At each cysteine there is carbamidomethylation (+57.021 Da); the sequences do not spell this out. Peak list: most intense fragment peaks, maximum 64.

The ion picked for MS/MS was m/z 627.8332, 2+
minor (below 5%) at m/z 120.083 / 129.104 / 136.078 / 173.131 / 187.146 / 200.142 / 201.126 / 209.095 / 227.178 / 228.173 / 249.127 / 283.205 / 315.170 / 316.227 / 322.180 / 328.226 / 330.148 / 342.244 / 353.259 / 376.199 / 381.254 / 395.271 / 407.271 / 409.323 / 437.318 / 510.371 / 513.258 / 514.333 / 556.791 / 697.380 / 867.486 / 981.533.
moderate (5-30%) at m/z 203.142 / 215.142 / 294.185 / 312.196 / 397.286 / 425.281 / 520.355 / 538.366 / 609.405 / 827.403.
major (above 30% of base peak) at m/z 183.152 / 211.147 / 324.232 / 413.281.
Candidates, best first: {"SLNIPFYGTDK": "90%"}
Modifications: none
Calculated monoisotopic mass: 1253.6292 Da
Precursor mass error: +18.0 ppm
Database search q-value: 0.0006
Protein's organism: Carnobacterium maltaromaticum
Order not fixed by the main ion series: S1-L2, P5-K11
Explained peaks:
F immonium: 120.08
y1-H2O: 129.10
Y immonium: 136.08
a2: 173.13
b2: 201.13
b3: 315.17
y7: 827.40

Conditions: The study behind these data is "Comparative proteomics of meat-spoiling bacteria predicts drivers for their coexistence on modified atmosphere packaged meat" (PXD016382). Conditions of this sample: material: bacterial cells; medium: meat simulation medium; time: exponential growth phase. Protein digestion was performed with trypsin. Spectra were acquired by HCD fragmentation; the instrument was Q Exactive HF-X.